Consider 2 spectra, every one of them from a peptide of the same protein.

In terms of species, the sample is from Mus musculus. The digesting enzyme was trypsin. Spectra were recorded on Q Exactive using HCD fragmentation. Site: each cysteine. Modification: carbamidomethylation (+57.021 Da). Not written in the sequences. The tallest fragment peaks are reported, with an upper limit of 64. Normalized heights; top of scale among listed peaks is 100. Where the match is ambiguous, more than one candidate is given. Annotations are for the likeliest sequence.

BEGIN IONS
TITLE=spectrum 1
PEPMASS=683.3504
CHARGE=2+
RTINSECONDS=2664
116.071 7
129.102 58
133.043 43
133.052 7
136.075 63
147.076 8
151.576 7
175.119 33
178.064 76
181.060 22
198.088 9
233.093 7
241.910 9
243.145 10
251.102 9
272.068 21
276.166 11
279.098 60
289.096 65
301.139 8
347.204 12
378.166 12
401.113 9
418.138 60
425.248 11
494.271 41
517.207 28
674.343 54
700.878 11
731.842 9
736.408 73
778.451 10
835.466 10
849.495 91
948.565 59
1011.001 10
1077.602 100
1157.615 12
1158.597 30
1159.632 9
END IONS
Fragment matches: a1 at 133.043; y1 at 175.119; b2-NH3 at 272.068; y2 at 276.166; b2 at 289.096; y3 at 347.204; b3-NH3 at 401.113; b3 at 418.138; y6(2+) at 425.248; y4 at 494.271; b4 at 517.207; parent-H2O(2+) at 674.343; y5 at 736.408; y6 at 849.495; y7 at 948.565; y8 at 1077.602
Best hit: CQEVLK[GG]FATR [near certain]

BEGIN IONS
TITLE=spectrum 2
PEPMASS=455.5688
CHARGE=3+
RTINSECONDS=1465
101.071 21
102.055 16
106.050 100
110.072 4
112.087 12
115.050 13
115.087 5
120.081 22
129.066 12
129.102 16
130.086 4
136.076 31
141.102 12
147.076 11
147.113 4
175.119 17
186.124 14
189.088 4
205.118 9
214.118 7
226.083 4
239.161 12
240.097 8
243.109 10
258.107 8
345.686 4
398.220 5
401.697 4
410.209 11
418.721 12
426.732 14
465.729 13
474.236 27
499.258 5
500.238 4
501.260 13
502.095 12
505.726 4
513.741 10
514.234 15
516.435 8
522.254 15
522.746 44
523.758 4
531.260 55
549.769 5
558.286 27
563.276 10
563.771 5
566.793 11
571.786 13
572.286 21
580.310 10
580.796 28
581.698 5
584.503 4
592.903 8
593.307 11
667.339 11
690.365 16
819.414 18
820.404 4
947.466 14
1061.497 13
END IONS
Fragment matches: imm. Q at 101.071; imm. E at 102.055; y1 at 106.050; imm. R-NH3 at 112.087; imm. Y at 136.076; int(NV-CO) at 186.124; y2 at 205.118; int(NV) at 214.118; int(QE-H2O) at 240.097; int(QN) at 243.109; int(QE) at 258.107; b4(2+) at 345.686; b5-NH3(2+) at 401.697; b5(2+) at 410.209; b6-NH3(2+) at 465.729; b6(2+) at 474.236; b7-H2O(2+) at 522.254; b7-NH3(2+) at 522.746; b7(2+) at 531.260; b8-H2O(2+) at 571.786; b8-NH3(2+) at 572.286; b8(2+) at 580.796; b4 at 690.365; b5 at 819.414; b6 at 947.466; b7 at 1061.497
Best hit: RK[GG]YQEQNVVS [near certain]

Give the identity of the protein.
Pleckstrin homology domain-containing family M member 1 (Plekhm1, Q7TSI1).

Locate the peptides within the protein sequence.
CQEVLKFATR (815-824), RKYQEQNVVS (1065-1074).

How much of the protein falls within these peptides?
20 out of 1074 residues (2%).